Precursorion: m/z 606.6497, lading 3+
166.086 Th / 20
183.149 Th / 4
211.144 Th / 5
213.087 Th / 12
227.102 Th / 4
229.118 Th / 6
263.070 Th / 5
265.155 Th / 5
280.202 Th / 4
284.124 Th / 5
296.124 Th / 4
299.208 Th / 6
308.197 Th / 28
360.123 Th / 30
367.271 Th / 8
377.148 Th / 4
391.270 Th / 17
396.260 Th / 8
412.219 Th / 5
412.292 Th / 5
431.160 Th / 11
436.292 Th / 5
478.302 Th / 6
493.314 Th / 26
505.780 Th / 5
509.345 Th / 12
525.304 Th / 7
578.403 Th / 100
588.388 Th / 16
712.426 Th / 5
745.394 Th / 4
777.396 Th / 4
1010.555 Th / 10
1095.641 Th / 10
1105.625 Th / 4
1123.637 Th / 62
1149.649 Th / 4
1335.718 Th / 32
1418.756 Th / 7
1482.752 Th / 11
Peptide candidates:
  GPEKLKEDLLPDM[Oxidation]AVF [99%]
Chemical formula: C82H132N18O26S; Calculated mass: 1816.9281 Da; Matched intensity: 43%; Bond coverage: 9 of 15; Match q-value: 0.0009; Protein's organism: Caenorhabditis elegans; Neutral mass: 1816.927 Da; Residues whose order the peaks leave open: G1-E3, K6-L9, P11-D12
Explained peaks: {"166.086": "y_1", "265.155": "y_2", "284.124": "b_3", "412.219": "b_4", "525.304": "b_5", "1010.555": "b_9", "505.780": "b_9 2+", "1123.637": "b_10", "1335.718": "b_12", "1482.752": "b_13", "777.396": "b_14 2+", "1105.625": "b_10-H2O", "1418.756": "b_13-CH4SO", "1095.641": "a_10", "360.123": "internal PDM[Oxidation]", "431.160": "internal PDM[Oxidation]A"}

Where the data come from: Derived from Caenorhabditis elegans. Sample details: strain: syp-4::ha(ie29); gfp::cosa-1(meIs8); genotype: HA-tagged SYP-4, GFP-tagged COSA-1; material: meiotic nuclei from germline; time: young adult (48 hours after L1); medium: peptone-enriched nematode growth medium with E. coli OP50; treatment: bait: anti-HA antibody (SYP-4::HA); extract: anti-HA immunoprecipitation, in-gel digestion. Peptides were generated by digestion with chymotrypsin.